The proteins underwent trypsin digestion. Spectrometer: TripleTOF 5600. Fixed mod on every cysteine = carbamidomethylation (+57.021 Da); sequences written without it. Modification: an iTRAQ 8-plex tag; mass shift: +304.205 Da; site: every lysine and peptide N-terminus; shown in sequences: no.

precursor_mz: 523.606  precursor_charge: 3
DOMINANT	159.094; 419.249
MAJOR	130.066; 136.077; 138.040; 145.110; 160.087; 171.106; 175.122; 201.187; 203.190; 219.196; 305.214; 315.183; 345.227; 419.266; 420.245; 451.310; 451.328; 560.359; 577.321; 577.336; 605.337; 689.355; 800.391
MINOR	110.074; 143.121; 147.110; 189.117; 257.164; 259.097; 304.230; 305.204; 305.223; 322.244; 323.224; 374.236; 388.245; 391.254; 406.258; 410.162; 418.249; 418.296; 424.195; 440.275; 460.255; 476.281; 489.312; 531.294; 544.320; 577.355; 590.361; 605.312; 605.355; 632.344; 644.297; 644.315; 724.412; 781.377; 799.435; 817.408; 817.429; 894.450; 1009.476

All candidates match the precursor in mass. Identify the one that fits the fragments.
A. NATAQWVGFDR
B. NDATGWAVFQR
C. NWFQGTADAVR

(C)

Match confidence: secure, 99%
What each peak is: imm. W (159.094), y1 (175.122), y2-NH3 (257.164), cleaved tag (305.214), y3 (345.227), a1 (391.254), b1 (419.249), y4 (460.255), y5 (531.294), a2 (577.336), b2 (605.337), y6 (632.344), y7 (689.355), a3 (724.412), y8-NH3 (800.391), y8 (817.408)